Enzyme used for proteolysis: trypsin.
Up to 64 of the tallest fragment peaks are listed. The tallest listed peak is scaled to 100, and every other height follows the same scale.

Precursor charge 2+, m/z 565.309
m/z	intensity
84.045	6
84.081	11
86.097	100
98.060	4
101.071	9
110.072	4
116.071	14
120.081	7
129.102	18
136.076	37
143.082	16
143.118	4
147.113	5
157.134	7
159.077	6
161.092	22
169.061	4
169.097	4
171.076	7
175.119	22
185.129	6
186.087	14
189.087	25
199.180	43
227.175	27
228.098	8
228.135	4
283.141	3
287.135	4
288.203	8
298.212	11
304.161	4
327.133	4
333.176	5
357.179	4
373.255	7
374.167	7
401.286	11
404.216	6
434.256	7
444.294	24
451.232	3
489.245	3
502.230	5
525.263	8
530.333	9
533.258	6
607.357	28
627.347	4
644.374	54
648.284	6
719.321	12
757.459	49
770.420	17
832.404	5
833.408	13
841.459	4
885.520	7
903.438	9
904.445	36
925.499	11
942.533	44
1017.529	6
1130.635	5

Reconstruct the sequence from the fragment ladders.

The precursor at m/z 565.309, charge 2+, has a neutral mass of 1128.603 Da.

The y series goes from the C-terminus, and its starting value is water plus a proton (19.018):
y1 147.113: +128.095 = K
y? 333.176: +186.063 = a gap, perhaps W, or A + D, or E + G
y? 404.216: +71.040 = A
y? 533.258: +129.042 = E
y? 648.284: +115.026 = D
y? 719.321: +71.037 = A
y? 832.404: +113.083 = L/I
y? 903.438: +71.034 = A
Gap between the last y ion and the whole peptide (MH+): 226.17 = maybe L/I + L/I

Take a proton (1.007) as the start and read the b series from the N-terminus:
b2 227.175: +226.168 = maybe L/I + L/I
b3 298.212: +71.037 = A

Sequence with mass gaps: <226.168>ALADEA<186.063>K. L stands for leucine or isoleucine, which have the same mass.

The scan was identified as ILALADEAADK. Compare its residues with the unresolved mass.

Gap 226.168 -> IL (226.168)
Gap 186.063 -> AD (186.064)
Whole peptide: calculated 1128.603 Da, measured 1128.603.

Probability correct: 99%
Marked peaks: {"y1": 147.113, "y3": 333.176, "y4": 404.216, "y5": 533.258, "y6": 648.284, "y7": 719.321, "y8": 832.404, "y9": 903.438, "b2": 227.175, "b3": 298.212, "y1-18": 129.102, "a2": 199.180, "Imm-E-18": 84.045, "Imm-K-17": 84.081, "Imm-L/I": 86.097}
Likely also present: STGQINELLR, charge 2, m/z 565.81; its peaks: y1 175.119, b2 189.087, y2 288.203, b4 374.167, y3 401.286, y4 530.333, y5 644.374, y6 757.459, y7 885.520, y8 942.533